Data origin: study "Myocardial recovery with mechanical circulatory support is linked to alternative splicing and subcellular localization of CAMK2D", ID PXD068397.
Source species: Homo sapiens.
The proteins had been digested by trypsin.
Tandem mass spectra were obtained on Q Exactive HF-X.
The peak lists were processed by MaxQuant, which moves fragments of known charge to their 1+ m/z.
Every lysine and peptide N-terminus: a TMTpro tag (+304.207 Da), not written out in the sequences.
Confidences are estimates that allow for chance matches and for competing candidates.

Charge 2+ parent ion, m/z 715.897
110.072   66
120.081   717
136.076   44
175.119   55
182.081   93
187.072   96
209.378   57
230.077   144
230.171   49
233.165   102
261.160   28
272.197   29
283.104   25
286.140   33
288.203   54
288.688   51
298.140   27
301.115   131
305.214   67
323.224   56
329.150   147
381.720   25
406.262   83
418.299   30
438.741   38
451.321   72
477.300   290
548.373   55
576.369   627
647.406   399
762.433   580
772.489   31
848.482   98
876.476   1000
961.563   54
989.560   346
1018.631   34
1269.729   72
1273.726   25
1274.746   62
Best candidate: TAVADNLLFY, 99%
Modified residues: only the fixed ones; Elemental formula: C61[13C]7H104N12[15N]2O19; Calculated mass: 1429.7778 Da; Share of listed intensity explained: 86%; Bond coverage: 9 of 9; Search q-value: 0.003; Protein match: Laminin subunit alpha-2 (LAMA2, P24043); Organism: Homo sapiens; Order not fixed by the main ion series: none
Assignments:
110.072   66 <unknown>
120.081   717 <imm. F>
136.076   44 <imm. Y>
175.119   55 <unknown>
182.081   93 <y1+>
187.072   96 <int(AD)>
209.378   57 <unknown>
230.077   144 <int(DN)>
230.171   49 <unknown>
233.165   102 <int(LF-CO)>
261.160   28 <int(LF)>
272.197   29 <unknown>
283.104   25 <unknown>
286.140   33 <int(VAD)>
288.203   54 <unknown>
288.688   51 <unknown>
298.140   27 <unknown>
301.115   131 <int(ADN)>
305.214   67 <tag ion>
323.224   56 <unknown>
329.150   147 <y2+>
381.720   25 <unknown>
406.262   83 <b1+>
418.299   30 <unknown>
438.741   38 <unknown>
451.321   72 <unknown>
477.300   290 <b2+>
548.373   55 <a3+>
576.369   627 <b3+>
647.406   399 <b4+>
762.433   580 <b5+>
772.489   31 <unknown>
848.482   98 <a6+>
876.476   1000 <b6+>
961.563   54 <a7+>
989.560   346 <b7+>
1018.631   34 <unknown>
1269.729   72 <unknown>
1273.726   25 <unknown>
1274.746   62 <unknown>